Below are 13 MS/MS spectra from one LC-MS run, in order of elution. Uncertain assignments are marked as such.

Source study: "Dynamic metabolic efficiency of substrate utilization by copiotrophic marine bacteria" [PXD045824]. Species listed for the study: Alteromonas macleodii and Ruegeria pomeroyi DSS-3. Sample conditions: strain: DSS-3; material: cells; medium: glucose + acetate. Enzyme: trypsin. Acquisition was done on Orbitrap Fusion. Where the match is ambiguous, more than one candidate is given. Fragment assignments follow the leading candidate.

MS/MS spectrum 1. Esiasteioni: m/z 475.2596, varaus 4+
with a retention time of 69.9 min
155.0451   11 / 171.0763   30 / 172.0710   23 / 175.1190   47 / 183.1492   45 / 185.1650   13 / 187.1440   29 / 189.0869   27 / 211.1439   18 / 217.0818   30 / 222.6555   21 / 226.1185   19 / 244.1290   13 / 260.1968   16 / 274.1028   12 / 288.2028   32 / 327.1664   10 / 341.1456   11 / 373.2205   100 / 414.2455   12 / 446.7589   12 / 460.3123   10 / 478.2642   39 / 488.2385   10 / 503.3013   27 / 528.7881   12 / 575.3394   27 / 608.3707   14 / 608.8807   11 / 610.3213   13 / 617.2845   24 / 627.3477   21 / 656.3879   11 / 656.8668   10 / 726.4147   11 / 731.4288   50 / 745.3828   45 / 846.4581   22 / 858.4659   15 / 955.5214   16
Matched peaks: {"y1": 175.1190, "y3 2+": 222.6555, "y5": 656.3879, "y7 2+": 446.7589, "y8 2+": 503.3013, "y10 2+": 608.3707, "b3": 341.1456}
Top candidate: NPEGPADPLIVHPDIRR selected as M+2
Est. probability: 90%
Calculated monoisotopic mass: 1895.0013 Da
Backbone bonds with an ion: 7 of 16
Protein match: 3-methylmercaptopropionyl-CoA dehydrogenase (SPO2915, Q5LPD3)
Organism: Ruegeria pomeroyi

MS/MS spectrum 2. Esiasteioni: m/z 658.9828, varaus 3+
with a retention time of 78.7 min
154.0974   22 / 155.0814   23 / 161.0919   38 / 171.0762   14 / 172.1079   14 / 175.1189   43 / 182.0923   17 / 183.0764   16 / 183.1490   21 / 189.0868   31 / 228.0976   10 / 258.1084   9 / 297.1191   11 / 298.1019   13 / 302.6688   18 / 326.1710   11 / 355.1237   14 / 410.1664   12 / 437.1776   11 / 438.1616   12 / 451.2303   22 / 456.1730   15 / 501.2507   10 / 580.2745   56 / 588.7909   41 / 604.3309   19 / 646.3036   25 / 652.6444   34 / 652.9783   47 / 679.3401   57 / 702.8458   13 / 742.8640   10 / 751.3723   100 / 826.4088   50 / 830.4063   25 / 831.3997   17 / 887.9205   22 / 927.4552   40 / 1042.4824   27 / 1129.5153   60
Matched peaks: {"y1": 175.1189, "y4": 604.3309, "y4 2+": 302.6688, "y9 2+": 588.7909, "y10 2+": 646.3036, "y11 2+": 702.8458, "y12 2+": 751.3723, "y14 2+": 830.4063, "y15 2+": 887.9205, "y9-NH3 2+": 580.2745, "y12-NH3 2+": 742.8640, "b2-H2O": 182.0923, "b2-NH3": 183.0764, "b3-H2O": 297.1191, "b3-NH3": 298.1019, "b4-NH3": 355.1237, "b5-NH3": 456.1730, "a2": 172.1079, "prec-H2O 3+": 652.6444, "prec-NH3 3+": 652.9783, "internal PID": 326.1710}
Top candidate: QADGTPIDQTVEDSWRR selected as M+1
Est. probability: 99%
Calculated monoisotopic mass: 1972.9239 Da
Backbone bonds with an ion: 8 of 16
Protein match: Vitamin B12-dependent ribonucleotide reductase (SPO3194, Q5LNK9)
Organism: Ruegeria pomeroyi

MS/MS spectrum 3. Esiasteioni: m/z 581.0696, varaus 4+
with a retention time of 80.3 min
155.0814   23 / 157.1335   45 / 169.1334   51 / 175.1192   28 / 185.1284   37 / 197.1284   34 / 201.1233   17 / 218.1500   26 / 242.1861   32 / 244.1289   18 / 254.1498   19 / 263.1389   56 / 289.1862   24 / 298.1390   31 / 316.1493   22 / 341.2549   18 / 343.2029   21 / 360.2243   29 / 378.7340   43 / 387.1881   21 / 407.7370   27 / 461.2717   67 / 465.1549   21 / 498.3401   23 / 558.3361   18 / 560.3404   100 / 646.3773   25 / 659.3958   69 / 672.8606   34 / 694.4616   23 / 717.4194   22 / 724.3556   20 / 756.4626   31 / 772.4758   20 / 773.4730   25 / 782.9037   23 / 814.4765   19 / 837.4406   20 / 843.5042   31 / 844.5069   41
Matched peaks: {"y2": 218.1500, "y3": 289.1862, "y4": 360.2243, "y5": 461.2717, "y6": 560.3404, "y8": 756.4626, "y8 2+": 378.7340, "b2": 242.1861, "b3": 341.2549, "b13 2+": 672.8606, "b15 2+": 782.9037, "y2-NH3": 201.1233, "internal GP": 155.0814, "internal PV-CO": 169.1334, "internal PV": 197.1284, "internal KD": 244.1289, "internal VGP": 254.1498}
Top candidate: LKVGPYTAGKDVDYGPVVTAAAK selected as M+1
Est. probability: 90%
Calculated monoisotopic mass: 2319.2474 Da
Backbone bonds with an ion: 9 of 22
Protein match: methylmalonate-semialdehyde dehydrogenase (CoA acylating) (mmsA, Q5LRC6)
Organism: Ruegeria pomeroyi

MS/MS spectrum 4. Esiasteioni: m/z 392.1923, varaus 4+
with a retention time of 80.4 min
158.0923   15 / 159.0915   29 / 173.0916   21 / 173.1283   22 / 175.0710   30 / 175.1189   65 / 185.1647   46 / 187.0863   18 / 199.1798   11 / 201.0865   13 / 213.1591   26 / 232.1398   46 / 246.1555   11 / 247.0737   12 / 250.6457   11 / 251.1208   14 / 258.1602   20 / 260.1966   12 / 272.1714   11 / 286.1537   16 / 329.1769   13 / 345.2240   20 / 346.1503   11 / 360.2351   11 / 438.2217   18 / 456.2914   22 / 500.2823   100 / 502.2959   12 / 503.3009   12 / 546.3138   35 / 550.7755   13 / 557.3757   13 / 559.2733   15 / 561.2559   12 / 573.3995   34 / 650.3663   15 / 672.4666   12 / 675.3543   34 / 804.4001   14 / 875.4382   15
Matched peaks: {"y3": 360.2351, "y4": 546.3138, "y5": 675.3543, "y6": 804.4001, "y7": 875.4382, "y7 2+": 438.2217, "y9 2+": 561.2559, "b5": 559.2733, "y5-H2O 2+": 329.1769, "a2": 175.0710, "immonium W": 159.0915}
Top candidate: DSLKDMAEEWRGK selected as M+1
Est. probability: 99%
Calculated monoisotopic mass: 1563.7351 Da
Backbone bonds with an ion: 7 of 12
Protein match: Elongation factor G (fusA, Q5LMR4)
Organism: Ruegeria pomeroyi

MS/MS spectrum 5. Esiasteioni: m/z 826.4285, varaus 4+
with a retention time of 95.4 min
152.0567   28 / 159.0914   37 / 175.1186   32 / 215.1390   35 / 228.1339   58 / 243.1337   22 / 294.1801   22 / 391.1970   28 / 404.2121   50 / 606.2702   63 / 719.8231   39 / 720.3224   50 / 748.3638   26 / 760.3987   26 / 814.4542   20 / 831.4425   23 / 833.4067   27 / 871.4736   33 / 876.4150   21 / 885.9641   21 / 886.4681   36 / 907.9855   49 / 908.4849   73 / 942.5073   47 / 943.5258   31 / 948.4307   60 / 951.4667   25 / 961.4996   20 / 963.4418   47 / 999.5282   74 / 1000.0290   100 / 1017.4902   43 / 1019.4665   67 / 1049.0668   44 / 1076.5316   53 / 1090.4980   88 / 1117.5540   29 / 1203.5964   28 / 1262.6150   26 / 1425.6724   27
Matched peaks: {"y4": 404.2121, "y6": 606.2702, "y8": 833.4067, "y9": 948.4307, "y10": 1019.4665, "y11": 1090.4980, "y12": 1203.5964, "b2": 243.1337, "b17 2+": 885.9641, "b18 2+": 942.5073, "b19 2+": 999.5282, "b20 2+": 1049.0668, "a2": 215.1390, "b17 2+ isotope": 886.4681, "b19 2+ isotope": 1000.0290}
Top candidate: LEGTNVEKGKEIINTSGLNVIAADNLSDGAEK selected as M+3
Est. probability: 90%
Calculated monoisotopic mass: 3298.6892 Da
Backbone bonds with an ion: 11 of 31
Protein match: Succinate--CoA ligase [ADP-forming] subunit beta (sucC, Q5LXC4)
Organism: Ruegeria pomeroyi

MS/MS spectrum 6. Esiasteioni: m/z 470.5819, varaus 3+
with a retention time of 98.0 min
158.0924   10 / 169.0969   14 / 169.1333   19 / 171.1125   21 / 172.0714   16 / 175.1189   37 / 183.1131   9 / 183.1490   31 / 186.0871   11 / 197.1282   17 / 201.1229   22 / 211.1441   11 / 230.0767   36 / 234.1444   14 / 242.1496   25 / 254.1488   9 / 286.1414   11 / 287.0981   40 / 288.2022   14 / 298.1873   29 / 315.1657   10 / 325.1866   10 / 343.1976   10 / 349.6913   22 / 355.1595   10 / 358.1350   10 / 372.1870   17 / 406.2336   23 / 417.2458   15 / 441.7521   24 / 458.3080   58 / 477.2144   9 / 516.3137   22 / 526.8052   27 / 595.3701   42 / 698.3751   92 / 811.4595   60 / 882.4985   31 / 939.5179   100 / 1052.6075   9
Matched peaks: {"y1": 175.1189, "y2": 288.2022, "y4": 458.3080, "y5": 595.3701, "y5 2+": 298.1873, "y6": 698.3751, "y6 2+": 349.6913, "y7": 811.4595, "y7 2+": 406.2336, "y8": 882.4985, "y8 2+": 441.7521, "y9": 939.5179, "y10": 1052.6075, "y10 2+": 526.8052, "b3": 186.0871, "b5": 358.1350, "a3": 158.0924, "internal LG": 171.1125, "internal GGG": 172.0714, "internal GGD": 230.0767, "internal LGA": 242.1496, "internal GDL": 286.1414, "internal GGGD": 287.0981}
Top candidate: AGGGDLGALCHGILR
Est. probability: 99%
Calculated monoisotopic mass: 1408.7245 Da
Backbone bonds with an ion: 10 of 14
Protein match: 2-hydroxychromene-2-carboxylate isomerase (nahD, Q5LNP5)
Organism: Ruegeria pomeroyi

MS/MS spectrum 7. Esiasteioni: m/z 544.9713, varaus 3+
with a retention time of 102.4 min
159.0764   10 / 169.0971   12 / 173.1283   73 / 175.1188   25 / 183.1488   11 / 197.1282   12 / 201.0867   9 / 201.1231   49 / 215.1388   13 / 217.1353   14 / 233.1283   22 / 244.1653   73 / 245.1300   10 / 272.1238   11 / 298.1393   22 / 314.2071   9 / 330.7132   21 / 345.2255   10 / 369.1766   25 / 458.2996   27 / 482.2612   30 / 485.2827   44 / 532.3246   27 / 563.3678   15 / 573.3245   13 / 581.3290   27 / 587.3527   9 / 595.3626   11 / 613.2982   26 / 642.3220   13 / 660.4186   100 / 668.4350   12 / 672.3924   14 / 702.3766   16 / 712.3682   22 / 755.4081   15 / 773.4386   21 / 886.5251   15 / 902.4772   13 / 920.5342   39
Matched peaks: {"y4": 563.3678, "y5": 660.4186, "y5 2+": 330.7132, "y7": 920.5342, "b2": 197.1282, "b6": 581.3290, "b7": 712.3682, "internal AEA": 272.1238, "internal PAE": 298.1393, "internal PAEA": 369.1766, "internal PAEAL": 482.2612, "internal PAEALM": 613.2982}
Top candidate: VPAEALMPYPFLRK selected as M+1
Est. probability: 85%
Next best: another sequence or form 15%
Calculated monoisotopic mass: 1630.8905 Da
Backbone bonds with an ion: 5 of 13
Protein match: Strictosidine synthase family protein (SPO3026, Q5LP26)
Organism: Ruegeria pomeroyi

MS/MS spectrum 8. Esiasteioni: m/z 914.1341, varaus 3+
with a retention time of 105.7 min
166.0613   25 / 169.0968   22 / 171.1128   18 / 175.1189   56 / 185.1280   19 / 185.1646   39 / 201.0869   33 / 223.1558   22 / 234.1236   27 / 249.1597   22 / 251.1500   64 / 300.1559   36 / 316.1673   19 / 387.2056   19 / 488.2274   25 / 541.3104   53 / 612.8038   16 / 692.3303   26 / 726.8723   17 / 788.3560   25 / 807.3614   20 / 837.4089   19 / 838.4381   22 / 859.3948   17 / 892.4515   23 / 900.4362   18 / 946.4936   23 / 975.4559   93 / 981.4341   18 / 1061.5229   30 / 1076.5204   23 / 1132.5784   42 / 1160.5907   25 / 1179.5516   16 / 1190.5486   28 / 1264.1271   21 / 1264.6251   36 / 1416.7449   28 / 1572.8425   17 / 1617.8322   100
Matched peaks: {"y1": 175.1189, "y6": 692.3303, "y7": 807.3614, "y9": 975.4559, "y9 2+": 488.2274, "y10": 1076.5204, "y11": 1190.5486, "y23 2+": 1264.1271, "a2": 185.1646, "internal ADL": 300.1559, "y23 2+ isotope": 1264.6251}
Top candidate: LVPPDRIIVC(cam)ESGLNTPADLSDMAR selected as M+1
Est. probability: 90%
Calculated monoisotopic mass: 2738.3731 Da
Backbone bonds with an ion: 7 of 24
Protein match: Indole-3-glycerol phosphate synthase (trpC, Q5LRH7)
Organism: Ruegeria pomeroyi

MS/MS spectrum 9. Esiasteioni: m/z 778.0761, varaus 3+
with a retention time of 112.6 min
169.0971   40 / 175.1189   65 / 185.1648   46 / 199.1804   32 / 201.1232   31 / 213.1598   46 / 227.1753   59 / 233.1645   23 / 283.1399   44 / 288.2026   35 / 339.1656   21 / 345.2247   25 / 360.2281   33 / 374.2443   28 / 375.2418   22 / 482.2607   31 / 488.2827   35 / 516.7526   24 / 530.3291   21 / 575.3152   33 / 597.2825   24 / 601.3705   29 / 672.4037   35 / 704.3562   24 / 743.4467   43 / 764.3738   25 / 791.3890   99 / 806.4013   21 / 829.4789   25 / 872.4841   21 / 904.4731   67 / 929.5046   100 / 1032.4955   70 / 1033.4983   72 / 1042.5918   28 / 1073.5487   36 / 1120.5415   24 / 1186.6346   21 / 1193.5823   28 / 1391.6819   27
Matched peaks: {"y1": 175.1189, "y2": 288.2026, "y4": 488.2827, "y5": 601.3705, "y6": 672.4037, "y7": 743.4467, "y8": 872.4841, "y9": 929.5046, "y10": 1042.5918, "b10": 1120.5415, "b3-H2O": 339.1656, "a2": 201.1232, "internal QPG": 283.1399}
Top candidate: EVQPGHLMVEPALGEAAIAELR selected as M+2
Est. probability: 90%
Calculated monoisotopic mass: 2329.2100 Da
Backbone bonds with an ion: 10 of 21
Protein match: Gamma-glutamyltranspeptidase, putative (SPO0866, Q5LV36)
Organism: Ruegeria pomeroyi

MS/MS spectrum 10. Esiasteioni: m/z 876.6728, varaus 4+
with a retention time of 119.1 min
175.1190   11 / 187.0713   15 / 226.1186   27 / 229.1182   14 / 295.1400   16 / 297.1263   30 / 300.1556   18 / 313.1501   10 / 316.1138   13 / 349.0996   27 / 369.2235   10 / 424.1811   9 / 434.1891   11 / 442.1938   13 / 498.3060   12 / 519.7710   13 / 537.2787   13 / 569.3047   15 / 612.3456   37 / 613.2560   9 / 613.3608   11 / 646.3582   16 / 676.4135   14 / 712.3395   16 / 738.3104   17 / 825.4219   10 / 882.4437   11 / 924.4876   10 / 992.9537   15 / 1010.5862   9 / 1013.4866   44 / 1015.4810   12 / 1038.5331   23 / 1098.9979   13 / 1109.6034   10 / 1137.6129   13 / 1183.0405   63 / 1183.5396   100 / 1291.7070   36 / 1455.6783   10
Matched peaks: {"y1": 175.1190, "y4": 537.2787, "y17 2+": 992.9537, "y19 2+": 1098.9979, "y21 2+": 1183.0405, "b4": 498.3060, "b5": 612.3456, "b8": 924.4876, "b9": 1038.5331, "b9 2+": 519.7710, "b10": 1137.6129, "b10 2+": 569.3047, "a10": 1109.6034, "internal PSQ-H2O": 295.1400, "internal IAD": 300.1556, "internal PSQ": 313.1501, "y21 2+ isotope": 1183.5396}
Top candidate: RDLINPSQNVPAPDMGTGEREMAWIADQYAR selected as M+2
Est. probability: 90%
Calculated monoisotopic mass: 3500.6565 Da
Backbone bonds with an ion: 9 of 30
Protein match: Glutamate dehydrogenase (SPO1743, Q5LSM4)
Organism: Ruegeria pomeroyi

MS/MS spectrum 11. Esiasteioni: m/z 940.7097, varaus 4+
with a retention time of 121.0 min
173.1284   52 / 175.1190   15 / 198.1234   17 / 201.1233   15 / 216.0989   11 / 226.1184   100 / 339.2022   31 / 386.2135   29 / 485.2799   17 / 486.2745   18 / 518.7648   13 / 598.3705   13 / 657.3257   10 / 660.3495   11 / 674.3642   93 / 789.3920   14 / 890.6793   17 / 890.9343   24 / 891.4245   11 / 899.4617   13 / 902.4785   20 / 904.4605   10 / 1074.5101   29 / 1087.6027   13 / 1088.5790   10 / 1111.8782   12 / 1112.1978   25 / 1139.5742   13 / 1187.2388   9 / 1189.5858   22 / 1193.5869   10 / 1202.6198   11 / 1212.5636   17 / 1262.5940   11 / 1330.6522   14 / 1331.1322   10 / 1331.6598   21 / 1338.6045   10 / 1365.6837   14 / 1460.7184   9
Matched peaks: {"y1": 175.1190, "y6": 674.3642, "y7": 789.3920, "y8": 902.4785, "y10": 1087.6027, "y11": 1202.6198, "y12": 1331.6598, "y13": 1460.7184, "y16 2+": 904.4605, "y23 2+": 1262.5940, "y24 2+": 1331.1322, "y29 3+": 1074.5101, "y30 3+": 1112.1978, "y32 3+": 1187.2388, "y32 4+": 890.6793, "b2": 201.1233, "y12-H2O 2+": 657.3257, "a2": 173.1284, "internal PQ-CO": 198.1234, "internal PQ": 226.1184, "internal PQI": 339.2022, "internal PQIF": 486.2745, "y32 4+ isotope": 890.9343}
Top candidate: TVPQIFIDGQHVGGC(cam)DDLYALEQ(deam)DGKLDPMLASR
Est. probability: 60%
Next best: TVPQIFIDGQHVGGC(cam)DDLYALEQDGKLDPMLASR selected as M+1 30%
Protein match: Glutaredoxin (SPO0070, Q5LWM3)
Organism: Ruegeria pomeroyi

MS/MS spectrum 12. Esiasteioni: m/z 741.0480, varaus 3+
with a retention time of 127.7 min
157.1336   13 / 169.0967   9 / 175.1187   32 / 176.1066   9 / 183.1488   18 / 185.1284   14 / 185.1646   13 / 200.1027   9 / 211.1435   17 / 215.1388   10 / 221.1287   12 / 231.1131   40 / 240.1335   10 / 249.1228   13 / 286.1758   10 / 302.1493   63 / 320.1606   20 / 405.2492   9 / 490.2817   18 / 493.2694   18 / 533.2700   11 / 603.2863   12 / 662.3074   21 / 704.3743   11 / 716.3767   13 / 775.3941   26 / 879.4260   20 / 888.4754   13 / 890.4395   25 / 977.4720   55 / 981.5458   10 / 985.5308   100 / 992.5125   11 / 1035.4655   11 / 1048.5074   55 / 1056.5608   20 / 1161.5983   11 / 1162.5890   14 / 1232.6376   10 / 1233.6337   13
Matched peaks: {"y1": 175.1187, "y5": 603.2863, "y5 2+": 302.1493, "y6": 716.3767, "y7": 879.4260, "y8": 992.5125}
Top candidate: GALAQMGAEGAGVLLYLNQEGR selected as M+3
Est. probability: 55%
Next best: another sequence or form 45%

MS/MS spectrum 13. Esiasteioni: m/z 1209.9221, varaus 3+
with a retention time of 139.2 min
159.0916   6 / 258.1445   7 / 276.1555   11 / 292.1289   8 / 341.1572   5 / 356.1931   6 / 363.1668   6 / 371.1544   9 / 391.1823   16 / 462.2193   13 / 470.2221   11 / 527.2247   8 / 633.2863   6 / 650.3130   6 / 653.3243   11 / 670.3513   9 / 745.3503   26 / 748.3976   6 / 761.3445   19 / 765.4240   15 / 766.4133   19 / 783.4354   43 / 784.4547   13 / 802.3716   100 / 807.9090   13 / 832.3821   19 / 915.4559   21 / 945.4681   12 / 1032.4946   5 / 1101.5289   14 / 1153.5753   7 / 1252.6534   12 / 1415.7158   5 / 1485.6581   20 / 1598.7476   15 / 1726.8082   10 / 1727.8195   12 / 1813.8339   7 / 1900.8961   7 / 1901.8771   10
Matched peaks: {"y2": 276.1555, "y3": 391.1823, "y4": 462.2193, "y6": 745.3503, "y7": 802.3716, "y8": 915.4559, "y9": 1101.5289, "y13": 1485.6581, "y14": 1598.7476, "y16": 1726.8082, "y17": 1813.8339, "b7": 670.3513, "b8": 783.4354, "b12": 1153.5753, "b13": 1252.6534, "b14": 1415.7158, "y2-H2O": 258.1445, "b7-NH3": 653.3243, "b8-H2O": 765.4240, "b8-NH3": 766.4133, "internal YQ": 292.1289, "internal QNI": 356.1931, "internal YQA": 363.1668, "internal PGSE": 371.1544, "internal PGSEV": 470.2221, "internal PGSEVY": 633.2863, "immonium W": 159.0916, "y16 isotope": 1727.8195}
Top candidate: LGASVQNIPGSEVYQALSSGAID(-h2o)GTEWIGPWADEK
Est. probability: 65%
Next best: LGASVQNIPGSEVYQALSSGAIDGT(-h2o)EWIGPWADEK 20%; another sequence or form 15%
Protein match: Bacterial extracellular solute-binding protein, family 7 (SPO2573, Q5LQB9)
Organism: Ruegeria pomeroyi